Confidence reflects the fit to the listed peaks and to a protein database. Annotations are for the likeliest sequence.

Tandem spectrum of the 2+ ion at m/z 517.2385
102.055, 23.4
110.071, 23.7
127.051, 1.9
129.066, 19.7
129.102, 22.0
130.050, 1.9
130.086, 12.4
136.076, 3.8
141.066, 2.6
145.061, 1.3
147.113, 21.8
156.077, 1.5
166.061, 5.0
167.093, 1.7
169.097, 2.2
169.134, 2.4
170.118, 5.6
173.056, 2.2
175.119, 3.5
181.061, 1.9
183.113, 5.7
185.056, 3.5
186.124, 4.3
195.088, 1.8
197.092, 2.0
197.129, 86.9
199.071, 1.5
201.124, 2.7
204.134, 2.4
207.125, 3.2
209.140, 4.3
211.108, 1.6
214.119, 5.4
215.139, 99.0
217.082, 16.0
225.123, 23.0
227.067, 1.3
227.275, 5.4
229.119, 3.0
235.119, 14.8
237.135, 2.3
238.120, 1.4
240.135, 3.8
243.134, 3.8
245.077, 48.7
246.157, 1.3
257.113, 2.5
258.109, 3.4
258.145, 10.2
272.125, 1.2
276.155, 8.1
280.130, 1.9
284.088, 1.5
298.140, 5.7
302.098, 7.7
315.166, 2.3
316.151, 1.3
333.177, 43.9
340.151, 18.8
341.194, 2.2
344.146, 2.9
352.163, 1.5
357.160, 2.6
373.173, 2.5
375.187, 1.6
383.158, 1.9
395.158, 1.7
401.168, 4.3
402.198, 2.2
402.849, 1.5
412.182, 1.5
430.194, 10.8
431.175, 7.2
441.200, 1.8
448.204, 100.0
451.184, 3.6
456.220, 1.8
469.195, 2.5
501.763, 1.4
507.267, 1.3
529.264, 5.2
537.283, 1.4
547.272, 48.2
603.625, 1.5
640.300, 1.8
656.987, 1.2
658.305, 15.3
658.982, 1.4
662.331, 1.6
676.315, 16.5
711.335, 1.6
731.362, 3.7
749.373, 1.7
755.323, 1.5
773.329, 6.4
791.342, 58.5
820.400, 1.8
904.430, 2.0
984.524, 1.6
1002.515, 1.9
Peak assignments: {"a1": 102.06, "y1-H2O": 129.10, "y1-NH3": 130.09, "int DG-CO": 145.06, "y1": 147.11, "int DG": 173.06, "int ID-CO": 201.12, "a2": 215.14, "int DE-CO": 217.08, "b2-H2O": 225.12, "int DE-H2O": 227.07, "int ID": 229.12, "b2": 243.13, "int DE": 245.08, "y2-H2O": 258.15, "int VDG": 272.13, "y2": 276.16, "int DGE-H2O": 284.09, "int DGE": 302.10, "y3-H2O": 315.17, "y3-NH3": 316.15, "y3": 333.18, "b3-H2O": 340.15, "int DEV": 344.15, "int EVDG": 401.17, "y4-H2O": 430.19, "y4-NH3": 431.18, "y4": 448.20, "b4-H2O": 469.20, "y5-H2O": 529.26, "y5": 547.27, "y6-H2O": 658.31, "y6": 676.32, "y7-H2O": 773.33, "y7": 791.34, "y8": 904.43}
Match: EIDEVDGEK (0.99)
Mods: none
Monoisotopic mass: 1032.4611 Da
Precursor error: +1.3 ppm
Matched intensity: 69%
Backbone bonds with an ion: 8 of 8
Neutral mass: 1032.462 Da
Cleavage: one end was not made by the enzyme
Residues whose order the peaks leave open: none

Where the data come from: Protease: trypsin. Precursors were fragmented using HCD.